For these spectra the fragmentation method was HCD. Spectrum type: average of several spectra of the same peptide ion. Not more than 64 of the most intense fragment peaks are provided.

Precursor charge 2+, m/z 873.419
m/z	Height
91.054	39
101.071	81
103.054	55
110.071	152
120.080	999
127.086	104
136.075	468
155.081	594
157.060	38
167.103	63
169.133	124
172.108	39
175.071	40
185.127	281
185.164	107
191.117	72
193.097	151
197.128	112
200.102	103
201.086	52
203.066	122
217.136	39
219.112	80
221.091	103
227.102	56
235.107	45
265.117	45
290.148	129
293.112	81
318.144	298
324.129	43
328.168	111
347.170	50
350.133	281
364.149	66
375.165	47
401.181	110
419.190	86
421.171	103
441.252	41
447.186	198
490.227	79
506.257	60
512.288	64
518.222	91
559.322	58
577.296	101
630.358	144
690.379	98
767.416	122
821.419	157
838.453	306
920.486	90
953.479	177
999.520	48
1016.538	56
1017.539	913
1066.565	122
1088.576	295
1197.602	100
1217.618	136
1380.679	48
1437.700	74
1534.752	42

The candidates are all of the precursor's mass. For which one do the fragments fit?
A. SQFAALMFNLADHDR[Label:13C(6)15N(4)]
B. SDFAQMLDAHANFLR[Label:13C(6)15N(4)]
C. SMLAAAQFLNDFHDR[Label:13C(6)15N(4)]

B, i.e. SDFAQMLDAHANFLR[Label:13C(6)15N(4)]. Matched b and y ions per candidate: 1 for A, 11 for B and 1 for C.

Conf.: firm
Peaks accounted for: Imm-Q at 101.071; Imm-H at 110.071; Imm-F at 120.080; a2 at 175.071; y1 at 185.127; b2 at 203.066; internal DAH at 324.129; internal FAQ at 347.170; b3 at 350.133; b4 at 421.171; y4 at 559.322; y5 at 630.358; y6 at 767.416; y7-NH3 at 821.419; y7 at 838.453; y8 at 953.479; y9 at 1066.565; y10 at 1197.602